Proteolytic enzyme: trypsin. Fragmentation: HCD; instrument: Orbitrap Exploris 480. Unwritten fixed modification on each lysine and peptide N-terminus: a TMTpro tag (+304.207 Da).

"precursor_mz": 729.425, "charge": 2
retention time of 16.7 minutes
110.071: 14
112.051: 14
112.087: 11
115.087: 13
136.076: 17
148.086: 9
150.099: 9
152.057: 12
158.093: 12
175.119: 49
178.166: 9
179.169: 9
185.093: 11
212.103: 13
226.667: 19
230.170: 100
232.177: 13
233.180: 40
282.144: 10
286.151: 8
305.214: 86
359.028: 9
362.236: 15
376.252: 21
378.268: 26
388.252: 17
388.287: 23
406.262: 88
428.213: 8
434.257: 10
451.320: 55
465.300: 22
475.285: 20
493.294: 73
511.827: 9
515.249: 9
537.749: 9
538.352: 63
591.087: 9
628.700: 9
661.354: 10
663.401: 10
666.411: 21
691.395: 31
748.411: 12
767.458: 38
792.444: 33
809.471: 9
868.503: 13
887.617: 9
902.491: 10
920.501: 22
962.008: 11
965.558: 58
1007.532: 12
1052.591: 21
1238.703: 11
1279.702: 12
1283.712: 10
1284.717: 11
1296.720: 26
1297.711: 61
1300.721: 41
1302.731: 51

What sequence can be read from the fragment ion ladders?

A neutral mass of 1456.835 Da follows from the precursor at m/z 729.425 with charge 2+.

The y ladder begins at 19.018 (water plus a proton) and is read from the C-terminus:
y1 451.320: +432.302 = K(+304.21)
y2 538.352: +87.032 = S
y3 666.411: +128.059 = Q
y4 767.458: +101.047 = T
y5 868.503: +101.045 = T
y6 965.558: +97.055 = P
y7 1052.591: +87.033 = S
Intact peptide (MH+) less the final y ion: 405.25 = T with the terminal +304.21

b series from the N-terminal end, starting value H+ (1.007):
b1 406.262: +405.255 = T with the terminal +304.21
b2 493.294: +87.032 = S
b4 691.395: +198.101 = a mass that would fit P + T
b5 792.444: +101.049 = T
b6 920.501: +128.057 = Q
b7 1007.532: +87.031 = S
Gap from the last b ion to MH+ - H2O: 432.30 = K(+304.21)

Matched to TSPTTQSK, 1456.838 Da calc.

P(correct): 0.99
Labelled peaks:
  451.320 y1
  538.352 y2
  666.411 y3
  767.458 y4
  868.503 y5
  965.558 y6
  1052.591 y7
  406.262 b1
  493.294 b2
  691.395 b4
  792.444 b5
  920.501 b6
  1007.532 b7
  475.285 b2-H2O
  902.491 b6-H2O
  378.268 a1
  465.300 a2
  663.401 a4
  428.213 internal PTTQ
  515.249 internal PTTQS
  305.214 intact tag